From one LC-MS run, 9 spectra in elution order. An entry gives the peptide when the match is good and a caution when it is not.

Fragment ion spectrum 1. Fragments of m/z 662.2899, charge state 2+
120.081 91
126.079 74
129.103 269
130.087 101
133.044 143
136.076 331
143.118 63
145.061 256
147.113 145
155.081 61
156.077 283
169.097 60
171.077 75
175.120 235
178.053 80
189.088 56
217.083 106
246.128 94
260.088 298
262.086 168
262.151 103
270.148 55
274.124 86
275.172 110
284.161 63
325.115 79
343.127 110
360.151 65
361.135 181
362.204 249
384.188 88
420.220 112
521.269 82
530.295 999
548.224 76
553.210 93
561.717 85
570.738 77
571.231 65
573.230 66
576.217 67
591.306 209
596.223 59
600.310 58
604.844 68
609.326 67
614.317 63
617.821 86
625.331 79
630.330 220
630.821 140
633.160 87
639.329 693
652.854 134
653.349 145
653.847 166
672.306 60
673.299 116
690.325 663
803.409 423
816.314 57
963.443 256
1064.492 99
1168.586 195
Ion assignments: 129.103 y1-H2O; 130.087 y1-NH3; 133.044 imm. C(cam); 145.061 b2; 147.113 y1; 169.097 internal PA; 189.088 internal DT-CO; 217.083 internal DT; 246.128 internal C[+57.0215]L-CO; 260.088 b3; 262.086 internal TC[+57.0215]; 274.124 internal C[+57.0215]L; 275.172 y3; 343.127 b4-H2O; 361.135 b4; 362.204 y4; 384.188 internal PASGA; 530.295 y6; 673.299 y7-NH3; 690.325 y7; 803.409 y8; 963.443 y9; 1064.492 y10
Candidate sequences: {"SGDTC[+57.0215]LC[+57.0215]PASGAK": 0.99}
Modified residues: carbamidomethylation on C5 and carbamidomethylation on C7 | Calculated mass: 1322.5595 Da | Bonds covered: 9 of 12 | Protein: BTB/POZ domain-containing adapter for CUL3-mediated RhoA degradation protein 2 (TNFAIP1, Q13829)

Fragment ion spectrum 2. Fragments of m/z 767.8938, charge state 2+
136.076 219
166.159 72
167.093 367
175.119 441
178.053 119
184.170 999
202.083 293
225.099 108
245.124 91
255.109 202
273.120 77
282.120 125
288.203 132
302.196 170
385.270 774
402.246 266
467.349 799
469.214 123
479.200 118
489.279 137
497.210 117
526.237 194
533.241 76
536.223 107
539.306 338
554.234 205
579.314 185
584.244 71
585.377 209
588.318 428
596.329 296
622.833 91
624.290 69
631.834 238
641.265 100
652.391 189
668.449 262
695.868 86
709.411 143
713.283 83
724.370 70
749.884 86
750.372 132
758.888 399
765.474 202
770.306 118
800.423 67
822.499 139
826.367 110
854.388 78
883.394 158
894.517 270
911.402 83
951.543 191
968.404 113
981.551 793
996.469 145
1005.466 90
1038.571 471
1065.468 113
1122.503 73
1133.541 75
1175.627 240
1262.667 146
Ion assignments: 175.119 y1; 202.083 b3; 245.124 a4; 255.109 b4-H2O; 273.120 b4; 282.120 internal SH[+57.0215]; 288.203 y2; 402.246 y3; 526.237 a6; 536.223 b6-H2O; 539.306 y4; 554.234 b6; 579.314 y9-H2O++; 588.318 y9++; 622.833 y10-H2O++; 624.290 b12++; 631.834 y10++; 641.265 b7; 652.391 y5; 695.868 y12++; 724.370 y13++; 758.888 parent-H2O++; 765.474 y6; 770.306 b8; 883.394 b9; 894.517 y7; 981.551 y8; 996.469 b10; 1133.541 b11; 1175.627 y9; 1262.667 y10
Candidate sequences: {"SGGASH[+57.0215]SELIHNLR": 0.55, "SGGASHSE[+57.0215]LIHNLR": 0.15, "none of these": 0.30}

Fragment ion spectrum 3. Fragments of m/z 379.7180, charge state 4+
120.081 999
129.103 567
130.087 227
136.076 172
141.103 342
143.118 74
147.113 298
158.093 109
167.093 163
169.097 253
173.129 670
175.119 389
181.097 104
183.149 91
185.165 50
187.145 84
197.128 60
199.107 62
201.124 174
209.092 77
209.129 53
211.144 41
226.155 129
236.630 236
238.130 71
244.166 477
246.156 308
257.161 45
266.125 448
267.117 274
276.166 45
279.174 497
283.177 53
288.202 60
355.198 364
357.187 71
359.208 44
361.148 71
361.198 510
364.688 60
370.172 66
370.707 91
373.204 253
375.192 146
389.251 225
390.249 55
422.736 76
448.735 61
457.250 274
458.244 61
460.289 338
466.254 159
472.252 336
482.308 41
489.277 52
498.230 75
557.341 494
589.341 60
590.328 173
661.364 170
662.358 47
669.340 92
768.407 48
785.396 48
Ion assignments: 129.103 y1-H2O; 130.087 y1-NH3; 147.113 y1; 226.155 y2-H2O; 244.166 y2; 283.177 b2; 355.198 y3-H2O; 364.688 b6-NH3++; 373.204 y3; 422.736 b7++; 457.250 b12+++; 466.254 b8++; 590.328 b5-H2O
Candidate sequences: {"[+57.0215]-KPLPDHVSIVEPK": 0.70, "none of these": 0.30}

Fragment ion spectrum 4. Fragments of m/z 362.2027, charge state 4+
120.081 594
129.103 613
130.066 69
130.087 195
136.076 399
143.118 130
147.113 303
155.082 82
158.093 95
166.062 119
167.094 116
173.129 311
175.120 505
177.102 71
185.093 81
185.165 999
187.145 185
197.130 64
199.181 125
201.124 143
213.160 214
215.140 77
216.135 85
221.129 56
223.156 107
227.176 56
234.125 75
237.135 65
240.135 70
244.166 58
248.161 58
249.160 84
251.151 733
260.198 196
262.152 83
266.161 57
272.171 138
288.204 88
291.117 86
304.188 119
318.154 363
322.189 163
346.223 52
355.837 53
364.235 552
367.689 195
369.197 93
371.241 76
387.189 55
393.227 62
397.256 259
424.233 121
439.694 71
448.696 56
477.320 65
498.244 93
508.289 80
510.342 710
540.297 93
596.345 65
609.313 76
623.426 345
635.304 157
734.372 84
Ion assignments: 158.093 y1-NH3; 173.129 a2; 175.120 y1; 201.124 b2; 318.154 y4++; 367.689 y5++; 369.197 y2; 387.189 b4; 424.233 y6++; 498.244 y3; 635.304 y4; 734.372 y5
Candidate sequences: {"TVEGVLIVHEH[+57.0215]R": 0.70, "none of these": 0.30}

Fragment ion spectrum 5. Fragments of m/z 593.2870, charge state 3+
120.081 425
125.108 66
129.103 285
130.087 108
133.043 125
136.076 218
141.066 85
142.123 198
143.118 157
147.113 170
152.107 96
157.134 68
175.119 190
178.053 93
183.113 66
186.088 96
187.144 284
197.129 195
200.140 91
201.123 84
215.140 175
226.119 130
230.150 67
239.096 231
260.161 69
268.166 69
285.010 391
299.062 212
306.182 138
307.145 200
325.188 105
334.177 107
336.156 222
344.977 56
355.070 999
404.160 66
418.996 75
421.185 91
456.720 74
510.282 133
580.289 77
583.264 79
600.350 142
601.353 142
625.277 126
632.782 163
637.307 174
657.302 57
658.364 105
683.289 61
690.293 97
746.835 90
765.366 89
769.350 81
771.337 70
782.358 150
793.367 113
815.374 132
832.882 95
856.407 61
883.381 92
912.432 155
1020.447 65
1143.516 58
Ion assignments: 120.081 imm. F; 129.103 y1-H2O; 130.087 y1-NH3; 133.043 imm. C(cam); 136.076 imm. Y; 147.113 y1; 187.144 a2; 197.129 b2-H2O; 215.140 b2; 226.119 internal PAG; 268.166 b3-H2O; 307.145 y2; 404.160 y3-NH3; 421.185 y3; 625.277 y5; 632.782 y10++; 690.293 y11++; 746.835 y12++; 782.358 y13++; 793.367 y7; 832.882 y14++
Candidate sequences: {"LTALDYH[+57.0215]NPAGFNC[+57.0215]K": 0.70, "none of these": 0.30}

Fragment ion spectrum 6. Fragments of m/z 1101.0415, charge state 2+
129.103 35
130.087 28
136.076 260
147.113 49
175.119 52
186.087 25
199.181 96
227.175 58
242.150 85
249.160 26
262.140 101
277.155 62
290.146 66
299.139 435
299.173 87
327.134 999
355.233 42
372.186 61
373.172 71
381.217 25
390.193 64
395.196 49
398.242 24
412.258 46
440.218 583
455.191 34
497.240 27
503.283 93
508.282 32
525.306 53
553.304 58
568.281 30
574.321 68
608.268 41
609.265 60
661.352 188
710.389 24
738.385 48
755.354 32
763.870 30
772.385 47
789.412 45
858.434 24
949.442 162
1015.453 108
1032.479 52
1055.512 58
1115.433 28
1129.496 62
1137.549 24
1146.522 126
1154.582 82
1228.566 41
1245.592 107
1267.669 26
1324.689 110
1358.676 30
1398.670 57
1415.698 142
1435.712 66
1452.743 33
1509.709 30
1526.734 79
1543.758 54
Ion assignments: none
Candidate sequences: unknown

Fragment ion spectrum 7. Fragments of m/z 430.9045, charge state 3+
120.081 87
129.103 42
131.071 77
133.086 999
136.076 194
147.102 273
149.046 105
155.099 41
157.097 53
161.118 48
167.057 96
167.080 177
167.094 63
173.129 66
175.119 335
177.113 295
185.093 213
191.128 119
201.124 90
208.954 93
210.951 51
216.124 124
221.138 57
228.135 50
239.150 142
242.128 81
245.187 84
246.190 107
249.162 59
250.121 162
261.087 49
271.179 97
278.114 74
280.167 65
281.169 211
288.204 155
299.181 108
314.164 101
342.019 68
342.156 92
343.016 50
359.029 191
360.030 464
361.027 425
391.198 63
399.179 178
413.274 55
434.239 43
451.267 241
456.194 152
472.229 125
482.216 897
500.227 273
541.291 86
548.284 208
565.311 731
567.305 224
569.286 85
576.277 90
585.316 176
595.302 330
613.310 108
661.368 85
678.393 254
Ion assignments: 120.081 imm. F; 136.076 imm. Y; 167.094 a1; 175.119 y1; 228.135 internal LN; 250.121 internal NY-CO; 271.179 y2-NH3; 278.114 internal NY; 288.204 y2; 314.164 a2; 342.156 b2; 391.198 internal LNY; 399.179 b3; 434.239 y3-NH3; 451.267 y3; 472.229 a4; 482.216 b4-H2O; 500.227 b4; 548.284 y4-NH3; 565.311 y4; 585.316 a5; 595.302 b5-H2O; 613.310 b5; 661.368 y5-NH3; 678.393 y5
Candidate sequences: {"[+57.0215]-HFGTILNYLR": 0.40, "H[+57.0215]FGTILNYLR": 0.30, "none of these": 0.30}

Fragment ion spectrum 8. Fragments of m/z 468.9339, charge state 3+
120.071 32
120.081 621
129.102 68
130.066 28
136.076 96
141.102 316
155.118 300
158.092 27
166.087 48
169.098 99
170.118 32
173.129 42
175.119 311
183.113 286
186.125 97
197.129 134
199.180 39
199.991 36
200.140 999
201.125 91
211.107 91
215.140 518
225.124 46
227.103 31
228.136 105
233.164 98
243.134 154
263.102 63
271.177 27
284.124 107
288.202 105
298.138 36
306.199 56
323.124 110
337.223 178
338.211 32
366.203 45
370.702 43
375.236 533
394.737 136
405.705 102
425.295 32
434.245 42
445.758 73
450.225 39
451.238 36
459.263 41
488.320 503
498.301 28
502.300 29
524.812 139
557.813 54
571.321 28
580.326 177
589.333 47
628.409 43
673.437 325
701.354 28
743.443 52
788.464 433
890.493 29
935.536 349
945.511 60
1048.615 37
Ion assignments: 120.081 imm. F; 158.092 y1-NH3; 173.129 internal LS-CO; 175.119 y1; 183.113 internal LS-H2O; 200.140 a2; 201.125 internal LS; 211.107 b2-NH3; 215.140 internal IE-CO; 225.124 internal IE-H2O; 228.136 b2; 243.134 internal IE; 263.102 internal FD; 271.177 y2-NH3; 288.202 y2; 337.223 y5++; 375.236 y3; 394.737 y6++; 459.263 y7-H2O++; 488.320 y4; 524.812 y8++; 580.326 y9-H2O++; 589.333 y9++; 673.437 y5; 788.464 y6; 935.536 y7; 1048.615 y8
Candidate sequences: {"NIELFDK[+57.0215]LSLR": 0.90}
Modified residues: carbamidomethylation on K7 | Calculated mass: 1403.7773 Da | Bonds covered: 9 of 10

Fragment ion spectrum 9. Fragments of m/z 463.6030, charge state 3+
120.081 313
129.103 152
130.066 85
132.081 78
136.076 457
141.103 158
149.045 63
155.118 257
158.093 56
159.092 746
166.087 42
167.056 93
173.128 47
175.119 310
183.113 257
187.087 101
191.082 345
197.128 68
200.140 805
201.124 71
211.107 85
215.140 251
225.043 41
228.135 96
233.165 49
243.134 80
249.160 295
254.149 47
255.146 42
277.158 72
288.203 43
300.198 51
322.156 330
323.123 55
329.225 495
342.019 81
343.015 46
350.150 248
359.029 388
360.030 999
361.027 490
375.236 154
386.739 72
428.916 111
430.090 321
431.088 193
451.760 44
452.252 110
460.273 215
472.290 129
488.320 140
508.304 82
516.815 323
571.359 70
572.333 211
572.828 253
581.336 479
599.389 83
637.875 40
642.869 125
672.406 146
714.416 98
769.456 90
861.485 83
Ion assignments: 120.081 imm. F; 158.093 y1-NH3; 175.119 y1; 200.140 a2; 211.107 b2-NH3; 228.135 b2; 288.203 y2; 329.225 y5++; 386.739 y6++; 451.760 y7-NH3++; 452.252 b4-H2O; 460.273 y7++; 508.304 y8-NH3++; 516.815 y8++; 572.333 y9-H2O++; 572.828 y9-NH3++; 581.336 y9++; 637.875 y10++
Candidate sequences: {"NIELFDK[+57.0215]LALR": 0.45, "NIELFD[+57.0215]KLALR": 0.25, "none of these": 0.30}

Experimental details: Biological source: Homo sapiens. The study examines TNFAIP1 as a tumor suppressor in hepatocellular carcinoma acting through CSNK2B and NF-κB. Interaction partners of Myc-tagged TNFAIP1 were pulled down from MHCC97H cells by anti-Myc co-immunoprecipitation and identified by LC-MS/MS. Recorded for this sample: strain: MHCC97H; material: cells; genotype: overexpression of Myc-tagged TNFAIP1; treatment: anti-Myc co-immunoprecipitation; extract: anti-Myc pull-down, in-gel tryptic digest. Protein cleavage by trypsin. Precursors were fragmented using HCD; instrument: Q Exactive HF-X.